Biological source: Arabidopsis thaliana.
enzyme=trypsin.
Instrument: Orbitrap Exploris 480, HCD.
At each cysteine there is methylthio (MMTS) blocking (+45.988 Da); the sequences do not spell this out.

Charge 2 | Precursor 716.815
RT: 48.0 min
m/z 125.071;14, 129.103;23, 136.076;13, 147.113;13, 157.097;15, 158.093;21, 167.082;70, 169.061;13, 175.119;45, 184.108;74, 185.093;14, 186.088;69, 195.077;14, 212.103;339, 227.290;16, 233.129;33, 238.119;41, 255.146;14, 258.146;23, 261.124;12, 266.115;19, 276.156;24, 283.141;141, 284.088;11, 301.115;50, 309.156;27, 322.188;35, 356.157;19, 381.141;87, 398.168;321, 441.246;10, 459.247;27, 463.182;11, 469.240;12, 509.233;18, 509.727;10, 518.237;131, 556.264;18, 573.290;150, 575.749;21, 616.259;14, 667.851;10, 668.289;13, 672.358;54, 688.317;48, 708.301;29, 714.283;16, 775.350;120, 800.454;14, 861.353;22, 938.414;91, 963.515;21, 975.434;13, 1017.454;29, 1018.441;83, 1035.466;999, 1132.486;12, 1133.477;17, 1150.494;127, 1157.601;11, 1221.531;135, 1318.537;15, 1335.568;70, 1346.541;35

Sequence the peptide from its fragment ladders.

For precursor m/z 716.815 and charge 2+: neutral mass 1431.615 Da.

Take water plus a proton (19.018) as the start and read the y series from the C-terminus:
y1 175.119: +156.101 = R
y2 322.188: +147.069 = F
y3 459.247: +137.059 = H
y4 573.290: +114.043 = N
y5 688.317: +115.027 = D
y6 775.350: +87.033 = S
y7 938.414: +163.064 = Y
y8 1035.466: +97.052 = P
y9 1150.494: +115.028 = D
y10 1221.531: +71.037 = A
y11 1335.568: +114.037 = N
Last y ion to whole peptide (MH+): 97.05 = P

b ladder, read from the N-terminal end, beginning with a proton (1.007):
b2 212.103: +211.096 = a mass that would fit N + P
b3 283.141: +71.038 = A
b4 398.168: +115.027 = D

The matched sequence, PNADPYSDNHFR, has a theoretical mass of 1431.617 Da.

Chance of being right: 99%
Identified fragments:
y1	175.119
y2	322.188
y3	459.247
y4	573.290
y5	688.317
y6	775.350
y7	938.414
y8	1035.466
y8^2	518.237
y9	1150.494
y9^2	575.749
y10	1221.531
y11	1335.568
y11^2	668.289
b2	212.103
b3	283.141
b4	398.168
y1-NH3	158.093
y4-NH3	556.264
y8-H2O	1017.454
y8-NH3	1018.441
y8-H2O^2	509.233
y8-NH3^2	509.727
y9-H2O	1132.486
y9-NH3	1133.477
y11-NH3	1318.537
b2-NH3	195.077
b3-NH3	266.115
b4-NH3	381.141
a2	184.108
a3	255.146
precursor-NH3^2	708.301
NA internal	186.088
PY-CO internal	233.129
PY internal	261.124
NAD internal	301.115
DPYS internal	463.182
PYSDNH internal	714.283
immonium Y	136.076